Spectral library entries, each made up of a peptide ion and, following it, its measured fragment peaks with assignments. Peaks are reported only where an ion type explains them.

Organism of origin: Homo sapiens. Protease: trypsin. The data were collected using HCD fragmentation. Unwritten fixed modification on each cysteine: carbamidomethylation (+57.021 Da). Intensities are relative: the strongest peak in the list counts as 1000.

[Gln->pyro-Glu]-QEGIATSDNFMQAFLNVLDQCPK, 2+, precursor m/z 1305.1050
244.165 = 552 <y2>
317.110 = 52 <internal SDN>
383.193 = 862 <a4>
404.197 = 540 <y3>
411.189 = 838 <b4>
418.155 = 76 <internal TSDN>
464.174 = 82 <internal SDNF>
482.226 = 493 <b5>
514.247 = 68 <y4-H2O>
515.230 = 192 <y4-NH3>
532.256 = 518 <y4>
565.253 = 263 <b6-H2O>
583.269 = 317 <b6>
647.281 = 643 <y5>
652.296 = 189 <b7-H2O>
760.365 = 690 <y6>
767.322 = 101 <b8-H2O>
859.438 = 318 <y7>
881.356 = 101 <b9-H2O>
956.449 = 70 <y8-NH3>
973.474 = 707 <y8>
1046.441 = 1000 <b10>
1086.560 = 703 <y9>
1233.633 = 864 <y10>
1359.538 = 63 <b13-NH3>
1376.559 = 223 <b13>
1415.706 = 98 <y12-NH3>
1432.711 = 327 <y12>
1563.764 = 350 <y13>
How sure: very high

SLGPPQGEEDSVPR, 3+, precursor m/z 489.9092
102.056 = 324 <immonium E>
112.088 = 94 <immonium R-NH3>
127.087 = 370 <internal GP-CO>
143.118 = 203 <internal LG-CO>
155.082 = 293 <internal GP>
158.092 = 74 <y1-NH3>
159.077 = 97 <internal GE-CO>
171.113 = 94 <internal LG>
173.129 = 1000 <a2>
175.119 = 575 <y1>
183.113 = 105 <b2-H2O>
187.071 = 115 <internal GE>
201.124 = 315 <b2>
226.119 = 174 <internal PQ>
255.145 = 231 <y2-NH3>
258.145 = 73 <b3>
272.172 = 577 <y2>
323.173 = 87 <internal PPQ>
355.199 = 99 <b4>
371.241 = 123 <y3>
380.192 = 99 <internal GPPQ>
458.273 = 496 <y4>
573.300 = 360 <y5>
619.321 = 154 <b7-H2O>
684.334 = 89 <y6-H2O>
702.341 = 313 <y6>
870.397 = 72 <y8-H2O>
888.407 = 257 <y8>
1113.518 = 195 <y10>
How sure: very high